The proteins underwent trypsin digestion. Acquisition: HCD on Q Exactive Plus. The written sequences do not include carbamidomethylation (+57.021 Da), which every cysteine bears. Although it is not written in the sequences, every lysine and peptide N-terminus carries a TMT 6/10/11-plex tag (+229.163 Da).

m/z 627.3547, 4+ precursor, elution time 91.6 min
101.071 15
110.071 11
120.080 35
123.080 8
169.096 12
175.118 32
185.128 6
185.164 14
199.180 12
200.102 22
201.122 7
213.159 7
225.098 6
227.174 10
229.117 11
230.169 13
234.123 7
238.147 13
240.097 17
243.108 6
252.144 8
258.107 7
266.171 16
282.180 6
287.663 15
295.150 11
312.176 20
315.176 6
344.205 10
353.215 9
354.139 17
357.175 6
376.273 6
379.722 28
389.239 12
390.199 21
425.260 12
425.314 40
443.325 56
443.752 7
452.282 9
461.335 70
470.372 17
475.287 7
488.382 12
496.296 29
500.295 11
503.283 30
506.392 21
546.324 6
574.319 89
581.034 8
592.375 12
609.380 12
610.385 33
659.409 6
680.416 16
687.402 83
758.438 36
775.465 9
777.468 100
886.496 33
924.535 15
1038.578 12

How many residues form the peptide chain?
A total of 20 residues.

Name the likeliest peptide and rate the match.
CIALAQLLVEQNFPAIAIHR
Est. probability: 99%

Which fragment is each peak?
imm Q 101.071
imm H 110.071
imm F 120.080
int. PA 169.096
y1 175.118
int. IA 185.128
int. LV-CO 185.164
int. LL-CO 199.180
int. AQ 200.102
int. VE-CO 201.122
int. LV 213.159
int. LL 227.174
int. VE 229.117
tag ion 230.169
int. EQ-H2O 240.097
int. QN 243.108
int. EQ 258.107
int. PAI 282.180
y2-NH3 295.150
y2 312.176
int. PAIA 353.215
int. VEQ 357.175
y7²⁺ 389.239
b1 390.199
y3 425.260
a2 475.287
y4 496.296
b2 503.283
a3 546.324
b3 574.319
y5 609.380
a4 659.409
y6 680.416
b4 687.402
b5 758.438
y7 777.468
b6 886.496
y8 924.535
y9 1038.578